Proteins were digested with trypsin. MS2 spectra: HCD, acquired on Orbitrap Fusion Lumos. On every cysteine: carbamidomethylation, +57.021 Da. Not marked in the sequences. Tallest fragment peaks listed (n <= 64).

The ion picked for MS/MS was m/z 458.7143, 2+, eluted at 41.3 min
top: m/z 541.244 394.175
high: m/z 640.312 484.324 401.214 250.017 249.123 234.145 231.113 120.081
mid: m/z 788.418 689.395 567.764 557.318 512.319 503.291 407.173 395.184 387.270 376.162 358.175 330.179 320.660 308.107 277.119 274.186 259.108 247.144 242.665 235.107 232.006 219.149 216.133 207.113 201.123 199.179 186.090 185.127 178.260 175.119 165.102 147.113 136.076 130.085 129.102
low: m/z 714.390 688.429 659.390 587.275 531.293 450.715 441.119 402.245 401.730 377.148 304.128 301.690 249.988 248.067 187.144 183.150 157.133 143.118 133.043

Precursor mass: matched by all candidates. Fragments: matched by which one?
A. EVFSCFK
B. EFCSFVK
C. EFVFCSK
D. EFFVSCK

(C)

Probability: 0.99
Labelled peaks: y1 = 147.113, y2 = 234.145, y3 = 394.175, y4 = 541.244, y5 = 640.312, y5++ = 320.660, b2 = 277.119, y1-H2O = 129.102, y1-NH3 = 130.085, y2-H2O = 216.133, y3-H2O = 376.162, y3-NH3 = 377.148, b2-H2O = 259.108, b3-H2O = 358.175, a2 = 249.123, internal FV-CO = 219.149, internal FV = 247.144, internal FC = 308.107, internal VFC = 407.173, Imm-F = 120.081, Imm-C(cam) = 133.043